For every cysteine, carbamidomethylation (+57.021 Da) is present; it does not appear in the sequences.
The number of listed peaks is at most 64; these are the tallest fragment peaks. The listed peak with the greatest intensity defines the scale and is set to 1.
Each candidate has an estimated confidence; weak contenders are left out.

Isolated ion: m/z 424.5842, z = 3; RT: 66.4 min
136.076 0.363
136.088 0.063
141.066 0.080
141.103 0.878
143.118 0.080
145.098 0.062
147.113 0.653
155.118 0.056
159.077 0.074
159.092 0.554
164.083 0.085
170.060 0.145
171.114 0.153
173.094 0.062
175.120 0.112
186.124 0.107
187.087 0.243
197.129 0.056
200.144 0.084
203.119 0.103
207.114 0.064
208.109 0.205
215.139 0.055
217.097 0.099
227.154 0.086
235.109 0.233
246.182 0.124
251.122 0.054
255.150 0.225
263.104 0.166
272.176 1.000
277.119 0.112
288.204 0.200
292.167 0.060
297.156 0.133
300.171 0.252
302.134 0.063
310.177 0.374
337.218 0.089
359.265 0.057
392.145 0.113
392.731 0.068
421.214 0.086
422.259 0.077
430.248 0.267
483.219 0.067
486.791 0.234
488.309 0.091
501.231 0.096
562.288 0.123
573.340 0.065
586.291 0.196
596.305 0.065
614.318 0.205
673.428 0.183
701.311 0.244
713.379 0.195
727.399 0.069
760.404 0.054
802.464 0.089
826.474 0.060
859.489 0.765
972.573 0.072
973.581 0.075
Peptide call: LWIGEGKEIVK
Assignment confidence: 0.99
Monoisotopic mass: 1270.7285 Da
Mass error: +1.8 ppm
Intensity explained: 44%
Order not shown by the fragments: L1-W2, G6-K7
Peak annotations: 143.118 -> int(IG-CO); 147.113 -> y1; 159.092 -> imm W; 171.114 -> int(IG); 186.124 -> int(GK); 246.182 -> y2; 272.176 -> a2; 300.171 -> b2; 337.218 -> y6++; 359.265 -> y3; 392.731 -> y7-H2O++; 430.248 -> y8++; 486.791 -> y9++; 488.309 -> y4; 673.428 -> y6; 802.464 -> y7; 859.489 -> y8; 972.573 -> y9; 973.581 -> y9 iso1

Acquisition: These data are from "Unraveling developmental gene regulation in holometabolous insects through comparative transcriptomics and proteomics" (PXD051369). The sample under study is from Bombyx mori. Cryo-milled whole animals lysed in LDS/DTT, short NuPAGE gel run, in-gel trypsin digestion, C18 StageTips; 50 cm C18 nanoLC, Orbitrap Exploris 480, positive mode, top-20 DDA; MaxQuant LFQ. Conditions of this sample: material: whole animal; time: pupa, day 3 post-pupation; stage: pupa. Proteins were cut into peptides with trypsin. Acquired on Orbitrap Exploris 480 with HCD.